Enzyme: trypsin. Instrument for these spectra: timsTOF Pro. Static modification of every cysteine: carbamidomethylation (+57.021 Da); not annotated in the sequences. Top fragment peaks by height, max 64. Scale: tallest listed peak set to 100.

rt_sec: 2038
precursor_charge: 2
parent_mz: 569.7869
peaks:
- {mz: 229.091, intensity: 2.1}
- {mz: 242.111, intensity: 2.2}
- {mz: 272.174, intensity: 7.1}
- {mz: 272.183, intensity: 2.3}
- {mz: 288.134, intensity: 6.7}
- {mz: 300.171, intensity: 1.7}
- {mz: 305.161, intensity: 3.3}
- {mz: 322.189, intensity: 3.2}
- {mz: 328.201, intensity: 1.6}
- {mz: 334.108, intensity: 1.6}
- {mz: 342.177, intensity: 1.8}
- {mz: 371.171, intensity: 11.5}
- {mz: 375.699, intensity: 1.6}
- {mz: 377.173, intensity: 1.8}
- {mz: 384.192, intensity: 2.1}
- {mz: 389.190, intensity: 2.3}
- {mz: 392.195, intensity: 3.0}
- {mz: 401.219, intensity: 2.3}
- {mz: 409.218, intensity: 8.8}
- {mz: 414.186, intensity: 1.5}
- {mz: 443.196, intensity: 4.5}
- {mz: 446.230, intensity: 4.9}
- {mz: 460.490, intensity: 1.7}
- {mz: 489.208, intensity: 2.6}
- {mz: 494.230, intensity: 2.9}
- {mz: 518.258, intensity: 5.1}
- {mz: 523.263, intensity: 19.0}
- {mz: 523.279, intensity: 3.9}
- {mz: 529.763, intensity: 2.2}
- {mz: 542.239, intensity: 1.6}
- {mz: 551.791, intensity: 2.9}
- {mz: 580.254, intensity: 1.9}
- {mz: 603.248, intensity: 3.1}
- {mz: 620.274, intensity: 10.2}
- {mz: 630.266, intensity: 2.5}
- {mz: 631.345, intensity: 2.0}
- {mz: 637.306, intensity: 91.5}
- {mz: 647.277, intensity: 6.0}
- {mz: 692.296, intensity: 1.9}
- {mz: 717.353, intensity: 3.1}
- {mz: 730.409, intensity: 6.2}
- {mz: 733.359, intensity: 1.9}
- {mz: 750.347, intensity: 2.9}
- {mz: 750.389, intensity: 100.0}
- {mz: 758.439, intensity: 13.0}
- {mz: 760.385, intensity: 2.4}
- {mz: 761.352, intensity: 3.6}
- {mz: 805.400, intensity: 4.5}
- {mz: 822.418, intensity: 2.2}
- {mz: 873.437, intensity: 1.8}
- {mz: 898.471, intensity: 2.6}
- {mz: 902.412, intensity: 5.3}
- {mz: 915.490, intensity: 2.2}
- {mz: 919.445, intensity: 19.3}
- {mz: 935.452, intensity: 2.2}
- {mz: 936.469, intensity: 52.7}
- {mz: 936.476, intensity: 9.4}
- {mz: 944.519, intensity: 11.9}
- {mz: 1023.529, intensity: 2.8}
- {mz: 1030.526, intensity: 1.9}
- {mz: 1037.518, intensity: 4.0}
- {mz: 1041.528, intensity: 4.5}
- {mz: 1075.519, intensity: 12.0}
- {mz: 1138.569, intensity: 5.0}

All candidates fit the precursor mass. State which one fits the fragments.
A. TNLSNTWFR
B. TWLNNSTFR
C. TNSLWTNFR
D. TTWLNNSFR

Option D. Counting the matched b and y ions gives 3 for A, 4 for B, 2 for C and 8 for D.

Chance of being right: 99%
Peak assignments: internal WL-CO at 272.174 | internal TW at 288.134 | internal WL at 300.171 | y(2)-NH3+ at 305.161 | y(2)+ at 322.189 | internal LNN at 342.177 | b(3)-H2O+ at 371.171 | y(6)++ at 375.699 | y(3)-NH3+ at 392.195 | internal TWL at 401.219 | y(3)+ at 409.218 | y(4)+ at 523.263 | y(5)-NH3+ at 620.274 | y(5)+ at 637.306 | y(6)-NH3+ at 733.359 | y(6)+ at 750.389 | y(7)-NH3+ at 919.445 | y(7)+ at 936.469 | y(8)+ at 1037.518 | p+ at 1138.569